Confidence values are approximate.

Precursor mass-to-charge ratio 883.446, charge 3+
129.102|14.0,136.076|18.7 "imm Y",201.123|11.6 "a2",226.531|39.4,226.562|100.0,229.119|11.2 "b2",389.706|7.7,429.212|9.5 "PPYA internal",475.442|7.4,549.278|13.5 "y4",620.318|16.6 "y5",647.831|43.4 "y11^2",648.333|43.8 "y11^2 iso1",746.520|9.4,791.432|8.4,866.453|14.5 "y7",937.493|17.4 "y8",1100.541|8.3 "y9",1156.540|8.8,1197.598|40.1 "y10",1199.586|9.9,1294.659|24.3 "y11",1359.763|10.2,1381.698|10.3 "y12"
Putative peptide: DLMATAKPYYISPPYAFVAYPNR
Probability: 0.90
Chemical formula: C126H182N28O33S
Bond coverage: 9 of 22
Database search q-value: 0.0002
Protein: Saccharopine dehydrogenase [NADP(+), L-glutamate-forming] (DAEQUDRAFT_678450, A0A165LK28)
Location: 503-525
Residues whose order the peaks leave open: D1-L2, M3-I11, F17-V18, Y20-R23

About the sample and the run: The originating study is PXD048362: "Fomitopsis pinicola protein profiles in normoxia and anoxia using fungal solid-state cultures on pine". Material from Fomitopsis pinicola was analysed. The proteins underwent trypsin digestion. The data come from Orbitrap Exploris 480.